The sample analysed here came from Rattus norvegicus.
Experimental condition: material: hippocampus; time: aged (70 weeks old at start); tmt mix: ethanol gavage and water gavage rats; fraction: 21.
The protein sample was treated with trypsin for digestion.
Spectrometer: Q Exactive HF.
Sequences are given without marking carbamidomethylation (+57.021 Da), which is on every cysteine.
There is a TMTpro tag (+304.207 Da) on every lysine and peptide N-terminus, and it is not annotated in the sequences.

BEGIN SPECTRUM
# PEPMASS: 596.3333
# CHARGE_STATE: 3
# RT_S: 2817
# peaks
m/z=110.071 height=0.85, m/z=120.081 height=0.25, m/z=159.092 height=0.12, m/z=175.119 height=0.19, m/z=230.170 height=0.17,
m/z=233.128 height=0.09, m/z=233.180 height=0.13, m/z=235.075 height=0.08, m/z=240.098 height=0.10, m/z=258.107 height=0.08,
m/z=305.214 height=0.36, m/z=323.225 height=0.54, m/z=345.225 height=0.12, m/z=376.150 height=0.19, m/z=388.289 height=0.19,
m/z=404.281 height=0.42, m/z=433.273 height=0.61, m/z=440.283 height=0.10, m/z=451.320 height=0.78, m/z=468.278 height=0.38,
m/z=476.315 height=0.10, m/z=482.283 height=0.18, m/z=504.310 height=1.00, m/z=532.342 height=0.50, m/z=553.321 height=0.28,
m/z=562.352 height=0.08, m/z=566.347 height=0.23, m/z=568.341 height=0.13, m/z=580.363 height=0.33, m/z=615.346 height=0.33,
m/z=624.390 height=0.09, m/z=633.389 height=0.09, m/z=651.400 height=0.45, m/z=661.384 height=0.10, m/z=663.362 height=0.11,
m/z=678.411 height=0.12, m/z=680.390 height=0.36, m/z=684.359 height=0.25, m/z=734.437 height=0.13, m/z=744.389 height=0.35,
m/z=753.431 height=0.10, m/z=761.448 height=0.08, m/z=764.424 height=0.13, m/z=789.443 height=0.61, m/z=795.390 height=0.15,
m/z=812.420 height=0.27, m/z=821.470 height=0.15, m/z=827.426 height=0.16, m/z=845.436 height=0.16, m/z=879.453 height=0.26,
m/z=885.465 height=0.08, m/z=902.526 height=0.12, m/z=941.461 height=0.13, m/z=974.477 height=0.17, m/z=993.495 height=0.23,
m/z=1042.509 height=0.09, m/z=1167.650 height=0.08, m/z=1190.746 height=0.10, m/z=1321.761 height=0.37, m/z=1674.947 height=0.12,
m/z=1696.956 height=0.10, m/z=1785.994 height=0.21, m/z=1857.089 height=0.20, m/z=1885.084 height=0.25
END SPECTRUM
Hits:
* VQEQLSM[+15.9949]AEK (secure)
Modified residues: oxidation on M7
Chemical formula: C64[13C]14H133N15[15N]4O25S
Error: -0.6 ppm
Share of listed intensity explained: 28%
Protein: Leucine zipper transcription factor-like protein 1 (Lztfl1, Q562C6)
Species: Rattus norvegicus
Measured neutral mass: 1785.978 Da
Assignments: [(305.21, "whole tag"), (404.28, "b1"), (451.32, "y1"), (532.34, "b2"), (562.35, "y2-H2O"), (580.36, "y2"), (633.39, "a3"), (651.40, "y3"), (661.38, "b3"), (734.44, "y4-CH4SO"), (761.45, "a4"), (789.44, "b4"), (821.47, "y5-CH4SO"), (885.47, "y5"), (902.53, "b5")]